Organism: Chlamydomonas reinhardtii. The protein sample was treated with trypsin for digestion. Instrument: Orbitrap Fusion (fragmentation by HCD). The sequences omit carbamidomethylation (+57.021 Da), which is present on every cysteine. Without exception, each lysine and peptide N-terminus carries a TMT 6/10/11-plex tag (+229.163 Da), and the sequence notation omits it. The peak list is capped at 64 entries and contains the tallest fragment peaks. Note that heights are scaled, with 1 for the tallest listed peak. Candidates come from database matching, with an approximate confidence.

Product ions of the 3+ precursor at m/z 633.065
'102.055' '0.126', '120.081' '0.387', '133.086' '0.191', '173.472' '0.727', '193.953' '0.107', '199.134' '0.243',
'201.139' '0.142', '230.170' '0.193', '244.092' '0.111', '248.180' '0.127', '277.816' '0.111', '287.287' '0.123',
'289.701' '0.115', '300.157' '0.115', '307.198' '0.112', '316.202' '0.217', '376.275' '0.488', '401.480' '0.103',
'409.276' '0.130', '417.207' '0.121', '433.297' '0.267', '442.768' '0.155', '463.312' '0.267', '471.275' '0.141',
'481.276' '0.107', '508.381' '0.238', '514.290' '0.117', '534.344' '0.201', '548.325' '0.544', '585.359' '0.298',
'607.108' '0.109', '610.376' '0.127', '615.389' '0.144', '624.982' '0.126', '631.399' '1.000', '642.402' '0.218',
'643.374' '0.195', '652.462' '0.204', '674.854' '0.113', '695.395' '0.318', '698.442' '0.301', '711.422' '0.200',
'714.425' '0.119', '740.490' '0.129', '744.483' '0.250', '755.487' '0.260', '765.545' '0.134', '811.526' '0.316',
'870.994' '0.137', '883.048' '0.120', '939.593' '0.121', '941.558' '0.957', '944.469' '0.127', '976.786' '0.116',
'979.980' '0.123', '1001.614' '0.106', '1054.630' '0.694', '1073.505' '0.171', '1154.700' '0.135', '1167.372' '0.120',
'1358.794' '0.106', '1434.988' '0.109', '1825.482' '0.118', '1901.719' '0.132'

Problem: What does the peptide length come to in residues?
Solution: Residues: 14.

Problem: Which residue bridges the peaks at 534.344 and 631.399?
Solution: For a gap of 97.055, the match is proline (P), with residue mass 97.053.

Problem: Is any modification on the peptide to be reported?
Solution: Negative.

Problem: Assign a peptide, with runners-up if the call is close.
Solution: ALEVLEGLVLPGTK, 99%

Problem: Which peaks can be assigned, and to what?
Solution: 376.275 y1; 534.344 y3; 631.399 y4; 316.202 y4 2+; 744.483 y5; 642.402 b4; 755.487 b5; 941.558 b7; 1054.630 b8; 307.198 y4-H2O 2+; 300.157 internal LEG; 102.055 immonium E; 230.170 tag ion

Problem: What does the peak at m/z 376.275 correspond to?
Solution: That's y1 at m/z 376.275, in other words the last residue (K), charge 1+.

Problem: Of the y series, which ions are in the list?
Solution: y1, y3, y4 and y5.